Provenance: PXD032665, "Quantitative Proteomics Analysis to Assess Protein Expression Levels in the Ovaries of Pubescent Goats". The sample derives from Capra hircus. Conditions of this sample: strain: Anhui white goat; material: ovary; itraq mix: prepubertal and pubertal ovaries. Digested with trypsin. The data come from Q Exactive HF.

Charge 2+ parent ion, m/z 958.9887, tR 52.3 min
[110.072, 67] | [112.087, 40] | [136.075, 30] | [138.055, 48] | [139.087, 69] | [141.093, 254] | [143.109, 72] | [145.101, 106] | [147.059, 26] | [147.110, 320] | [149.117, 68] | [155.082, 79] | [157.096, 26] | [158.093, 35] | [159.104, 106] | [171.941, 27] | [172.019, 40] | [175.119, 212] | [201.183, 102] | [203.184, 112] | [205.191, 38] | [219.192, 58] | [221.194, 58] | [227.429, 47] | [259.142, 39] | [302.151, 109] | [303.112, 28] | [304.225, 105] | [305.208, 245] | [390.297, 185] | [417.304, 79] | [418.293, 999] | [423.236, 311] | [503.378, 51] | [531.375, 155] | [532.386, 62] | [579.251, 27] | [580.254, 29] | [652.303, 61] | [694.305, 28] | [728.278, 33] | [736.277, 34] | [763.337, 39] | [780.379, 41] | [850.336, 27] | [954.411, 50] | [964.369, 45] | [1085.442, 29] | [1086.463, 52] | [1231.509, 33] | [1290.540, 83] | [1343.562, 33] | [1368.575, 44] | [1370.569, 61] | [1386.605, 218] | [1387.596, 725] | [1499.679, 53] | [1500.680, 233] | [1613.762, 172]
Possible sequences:
  [+304.2054]-IIPGFMC[+71.0371]QGGDFTR, probability 0.90
Mods: an iTRAQ 8-plex tag on the N-terminus and propionamide on C7
Formula: C78[13C]7H133N22[15N]O23S2
Share of listed intensity explained: 41%
Bond coverage: 8 of 13
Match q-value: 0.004
Neutral mass: 1915.963 Da
Order not shown by the fragments: P3-F5, G9-D11, F12-T13
Annotation: 418.293 b1 | 423.236 y3 | 1386.605 y12 | 175.119 y1 | 390.297 a1 | 531.375 b2 | 302.151 internal PGF | 652.303 y6 | 1499.679 y13 | 503.378 a2 | 954.411 y8 | 1368.575 y12-H2O | 780.379 y7 | 112.087 imm R-NH3 | 763.337 y7-NH3 | 259.142 y2-NH3 | 158.093 y1-NH3 | 1085.442 y9